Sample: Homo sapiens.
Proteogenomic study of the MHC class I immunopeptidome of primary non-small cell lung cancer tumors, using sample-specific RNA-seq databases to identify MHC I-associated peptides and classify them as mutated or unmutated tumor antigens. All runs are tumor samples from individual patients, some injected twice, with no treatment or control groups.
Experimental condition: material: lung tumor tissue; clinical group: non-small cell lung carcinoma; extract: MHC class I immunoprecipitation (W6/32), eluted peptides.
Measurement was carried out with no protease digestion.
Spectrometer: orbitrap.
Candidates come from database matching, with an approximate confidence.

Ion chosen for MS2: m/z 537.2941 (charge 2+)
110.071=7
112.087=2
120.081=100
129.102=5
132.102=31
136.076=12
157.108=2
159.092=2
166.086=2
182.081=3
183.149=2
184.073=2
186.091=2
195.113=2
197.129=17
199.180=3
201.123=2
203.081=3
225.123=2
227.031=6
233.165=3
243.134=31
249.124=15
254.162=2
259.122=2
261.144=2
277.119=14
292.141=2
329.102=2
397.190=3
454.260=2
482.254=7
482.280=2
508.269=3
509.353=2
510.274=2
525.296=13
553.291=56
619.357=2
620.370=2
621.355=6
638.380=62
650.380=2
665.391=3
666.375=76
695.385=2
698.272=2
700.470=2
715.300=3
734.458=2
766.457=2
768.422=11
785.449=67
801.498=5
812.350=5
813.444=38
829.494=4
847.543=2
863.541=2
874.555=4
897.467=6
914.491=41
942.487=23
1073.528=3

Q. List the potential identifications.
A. RPPMAIFEL (confidence 0.99)

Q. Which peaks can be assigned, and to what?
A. 112.087 is immonium R-NH3 | 120.081 is immonium F | 132.102 is y1 | 195.113 is int(PP) | 243.134 is y2-H2O | 249.124 is int(FE-CO) | 254.162 is b2 | 261.144 is y2 | 277.119 is int(FE) | 397.190 is int(PPMA) | 454.260 is a4 | 482.254 is b4 | 510.274 is int(PPMAI) | 525.296 is a5 | 553.291 is b5 | 638.380 is a6 | 666.375 is b6 | 785.449 is a7 | 813.444 is b7 | 914.491 is a8 | 942.487 is b8

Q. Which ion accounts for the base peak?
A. Assignment for m/z 120.081: immonium F, i.e. the immonium ion of phenylalanine.

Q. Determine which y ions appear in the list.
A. y1 and y2.